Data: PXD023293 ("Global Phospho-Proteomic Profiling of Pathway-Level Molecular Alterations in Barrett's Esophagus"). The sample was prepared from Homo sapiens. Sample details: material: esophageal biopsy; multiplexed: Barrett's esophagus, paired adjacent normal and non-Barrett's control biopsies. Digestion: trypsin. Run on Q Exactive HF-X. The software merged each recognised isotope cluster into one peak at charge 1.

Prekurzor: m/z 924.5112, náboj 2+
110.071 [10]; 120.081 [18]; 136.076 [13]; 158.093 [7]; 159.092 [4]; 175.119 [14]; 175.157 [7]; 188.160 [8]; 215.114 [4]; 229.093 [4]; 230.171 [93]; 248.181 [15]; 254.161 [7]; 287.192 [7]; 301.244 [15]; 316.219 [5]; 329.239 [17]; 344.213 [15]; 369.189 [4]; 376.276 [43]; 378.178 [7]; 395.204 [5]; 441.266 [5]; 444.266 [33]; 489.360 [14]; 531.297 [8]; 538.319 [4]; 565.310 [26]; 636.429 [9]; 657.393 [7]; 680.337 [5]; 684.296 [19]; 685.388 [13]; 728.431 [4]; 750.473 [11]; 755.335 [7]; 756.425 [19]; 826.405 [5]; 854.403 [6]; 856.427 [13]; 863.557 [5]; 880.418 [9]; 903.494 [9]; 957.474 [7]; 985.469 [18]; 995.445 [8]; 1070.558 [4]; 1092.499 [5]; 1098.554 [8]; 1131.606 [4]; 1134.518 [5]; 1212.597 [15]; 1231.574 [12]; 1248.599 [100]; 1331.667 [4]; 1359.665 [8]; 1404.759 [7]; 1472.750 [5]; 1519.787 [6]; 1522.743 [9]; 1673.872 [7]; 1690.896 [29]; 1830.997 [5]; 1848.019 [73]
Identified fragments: y(1) 376.276, y(2) 489.360, y(3) 636.429, y(4) 750.473, y(5) 863.557, y(10) 1404.759, y(11) 1519.787, b(1) 329.239, b(2) 444.266, b(3) 531.297, b(6) 856.427, b(7) 985.469, b(8) 1098.554, b(9) 1212.597, b(10) 1359.665, b(11) 1472.750, a(1) 301.244, a(7) 957.474, a(8) 1070.558, a(10) 1331.667, precursor 1848.019, immonium F 120.081, whole tag 230.171
Top candidate: [TMT6plex]-VDSLN[Ammonia-loss]DEINFLK[TMT6plex]
Confidence: 70%
Close rivals: something else (30%)
Neutral mass: 1847.008 Da